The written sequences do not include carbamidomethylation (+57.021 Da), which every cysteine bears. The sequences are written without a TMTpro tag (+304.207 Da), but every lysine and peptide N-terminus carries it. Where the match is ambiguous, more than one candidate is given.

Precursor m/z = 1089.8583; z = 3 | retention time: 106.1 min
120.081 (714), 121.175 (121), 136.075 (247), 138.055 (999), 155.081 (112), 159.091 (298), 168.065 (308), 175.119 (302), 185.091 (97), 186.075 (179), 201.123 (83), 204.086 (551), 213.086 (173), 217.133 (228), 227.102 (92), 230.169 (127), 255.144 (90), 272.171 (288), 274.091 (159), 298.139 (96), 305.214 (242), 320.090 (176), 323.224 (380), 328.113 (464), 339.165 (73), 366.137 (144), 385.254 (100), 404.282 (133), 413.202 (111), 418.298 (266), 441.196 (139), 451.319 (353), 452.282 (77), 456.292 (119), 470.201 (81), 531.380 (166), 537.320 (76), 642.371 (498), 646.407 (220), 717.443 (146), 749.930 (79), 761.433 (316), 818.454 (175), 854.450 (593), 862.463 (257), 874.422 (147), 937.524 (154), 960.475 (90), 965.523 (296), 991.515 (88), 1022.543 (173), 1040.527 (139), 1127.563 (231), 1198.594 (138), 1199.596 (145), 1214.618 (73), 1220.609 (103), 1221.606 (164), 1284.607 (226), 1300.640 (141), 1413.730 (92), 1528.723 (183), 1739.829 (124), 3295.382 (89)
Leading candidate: LLDDGFGM(ox)DPFPDDLTASWPDWALPR (prob. 99%)
Calculated monoisotopic mass: 3266.5555 Da
Protein: Heat shock protein beta-8 (HSPB8, Q9UJY1)
Location: 30-55
Species: Homo sapiens
Precursor neutral mass: 3266.553 Da
Order not fixed by the main ion series: M8-D9, P10-F11, P12-T16, P20-D21
Matched peaks: Imm-F = 120.081; Imm-W = 159.091; y1 = 175.119; int DP-CO = 185.091; int DP = 213.086; y2-NH3 = 255.144; y2 = 272.171; whole tag = 305.214; int GM(ox)D = 320.090; int PDD = 328.113; y3 = 385.254; b1 = 418.298; int PDDL = 441.196; y4 = 456.292; int PDWA = 470.201; b2 = 531.380; y5 = 642.371; b3 = 646.407; b4 = 761.433; b5 = 818.454; y7 = 854.450; a6 = 937.524; b6 = 965.523; b7 = 1022.543; y8 = 1040.527; y9 = 1127.563; y10 = 1198.594; y10 M+1 = 1199.596; b9-CH4SO = 1220.609; b9 = 1284.607; b11 = 1528.723; y15 = 1739.829

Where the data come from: Taxon: Homo sapiens. Peptides were produced with trypsin as the protease. The measurements used Orbitrap Exploris 480 as the mass spectrometer and HCD for fragmentation.